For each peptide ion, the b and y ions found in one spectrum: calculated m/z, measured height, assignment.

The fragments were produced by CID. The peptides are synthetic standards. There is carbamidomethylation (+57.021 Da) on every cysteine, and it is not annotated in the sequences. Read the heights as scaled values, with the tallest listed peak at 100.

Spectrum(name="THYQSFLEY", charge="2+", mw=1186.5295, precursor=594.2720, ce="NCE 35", mz=[1006.463,949.430,877.420,764.336,658.308,617.268,571.276,530.236,503.735,439.214,424.208,402.177,382.672,311.124,239.114,182.081], ab=[100.0,2.0,63.0,22.0,6.0,6.0,9.0,10.0,68.0,12.0,9.0,1.0,24.0,13.0,2.0,22.0], ann=["b8+","y7+","b7+","b6+","y5+","b5+","y4+","b4+","b8++","b7++","y3+","b3+","b6++","y2+","b2+","y1+"])

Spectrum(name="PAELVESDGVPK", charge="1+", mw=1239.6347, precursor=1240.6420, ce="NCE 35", mz=[1143.589,1094.536,1072.552,997.484,943.509,898.415,841.394,830.425,731.357,726.367,639.335,602.314,515.282,510.292,411.224,400.255], ab=[3.0,4.0,4.0,100.0,10.0,49.0,60.0,6.0,6.0,10.0,26.0,10.0,2.0,22.0,17.0,6.0], ann=["y11+","b11+","y10+","b10+","y9+","b9+","b8+","y8+","y7+","b7+","b6+","y6+","y5+","b5+","b4+","y4+"])

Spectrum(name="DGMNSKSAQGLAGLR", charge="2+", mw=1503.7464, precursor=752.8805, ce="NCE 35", mz=[1330.642,1201.665,1160.536,1089.499,1087.622,1000.590,976.415,919.394,872.495,791.335,785.463,720.298,714.426,695.367,666.856,633.266,601.336,586.367,544.315,529.346,505.171,500.799,418.139,416.262,345.224,304.096], ab=[2.0,3.0,2.0,2.0,11.0,13.0,2.0,4.0,65.0,3.0,20.0,8.0,13.0,100.0,6.0,3.0,11.0,19.0,6.0,3.0,6.0,3.0,2.0,9.0,5.0,2.0], ann=["b14+","y12+","b12+","b11+","y11+","y10+","b10+","b9+","y9+","b8+","y8+","b7+","y7+","y14++","y13++","b6+","y12++","y6+","y11++","y5+","b5+","y10++","b4+","y4+","y3+","b3+"])

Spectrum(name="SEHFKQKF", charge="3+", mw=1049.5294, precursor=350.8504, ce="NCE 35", mz=[697.403,629.304,550.335,501.209,482.256,443.233,422.240,417.735,379.185,315.156,294.181,275.671,217.082,211.624,166.086], ab=[2.7,2.7,4.0,5.3,32.0,32.0,6.7,100.0,2.7,10.7,4.0,4.0,12.0,1.3,10.7], ann=["y5+","b5+","y4+","b4+","y7++","b7++","y3+","y6++","b6++","b5++","y2+","y4++","b2+","y3++","y1+"])

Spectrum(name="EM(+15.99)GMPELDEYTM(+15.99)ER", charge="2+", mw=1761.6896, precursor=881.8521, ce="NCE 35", mz=[1588.585,1486.619,1429.597,1312.507,1298.557,1211.459,1201.504,1072.462,1048.396,959.378,919.354,844.351,817.331,804.327,743.813,715.308,691.243,649.782,601.256,562.200,552.245,536.734,480.192,465.147,451.197,334.107,304.162,277.085], ab=[3.0,5.0,1.0,1.0,100.0,2.0,5.0,24.0,2.0,30.0,4.0,16.0,24.0,6.0,3.0,16.0,4.0,27.0,1.0,1.0,14.0,7.0,2.0,10.0,4.0,6.0,2.0,1.0], ann=["b13+","y12+","y11+","b11+","y10+","b10+","y9+","y8+","b9+","y7+","b8+","y6+","y13++","b7+","y12++","y5+","b6+","y10++","y9++","b5+","y4+","y8++","y7++","b4+","y3+","b3+","y2+","b2+"])

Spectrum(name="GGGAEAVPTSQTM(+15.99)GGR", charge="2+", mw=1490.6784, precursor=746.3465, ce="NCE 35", mz=[1120.542,1049.504,955.448,950.436,717.836,689.325,665.304,660.814,639.310,542.257,537.245,525.256,443.188,372.151], ab=[4.0,7.0,1.0,100.0,1.0,2.0,3.0,2.0,1.0,36.0,2.0,4.0,4.0,1.0], ann=["y11+","y10+","b11+","y9+","y15++","y14++","y6+","y13++","b8+","b7+","y5+","y10++","b6+","b5+"])

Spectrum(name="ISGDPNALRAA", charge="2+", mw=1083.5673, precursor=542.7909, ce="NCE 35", mz=[971.490,924.490,884.458,827.437,768.389,712.410,655.305,615.357,584.267,501.314,498.267,486.249,470.225,462.749,442.733,430.277,414.222,373.172,356.709,317.193,258.145,201.123], ab=[14.0,2.0,36.0,5.0,8.0,100.0,10.0,6.0,4.0,14.0,17.0,18.0,3.0,13.0,8.0,12.0,3.0,42.0,19.0,11.0,2.0,10.0], ann=["y10+","b9+","y9+","y8+","b8+","y7+","b7+","y6+","b6+","y5+","b10++","y10++","b5+","b9++","y9++","y4+","y8++","b4+","y7++","y3+","b3+","b2+"])

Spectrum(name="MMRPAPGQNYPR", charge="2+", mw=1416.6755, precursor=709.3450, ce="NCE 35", mz=[1243.571,1146.518,999.501,983.455,902.448,869.412,831.411,741.353,734.358,684.332,677.337,643.825,587.279,578.305,573.763,549.278,516.242,500.254,492.231,435.235,419.189,416.209,272.172,263.088], ab=[3.0,19.0,100.0,10.0,4.0,4.0,23.0,1.0,2.0,2.0,10.0,3.0,10.0,5.0,3.0,4.0,2.0,3.0,2.0,4.0,32.0,6.0,4.0,2.0], ann=["b11+","b10+","y9+","b9+","y8+","b8+","y7+","b7+","y6+","b6+","y5+","y11++","b5+","y10++","b10++","y4+","b4+","y9++","b9++","y3+","b3+","y7++","y2+","b2+"])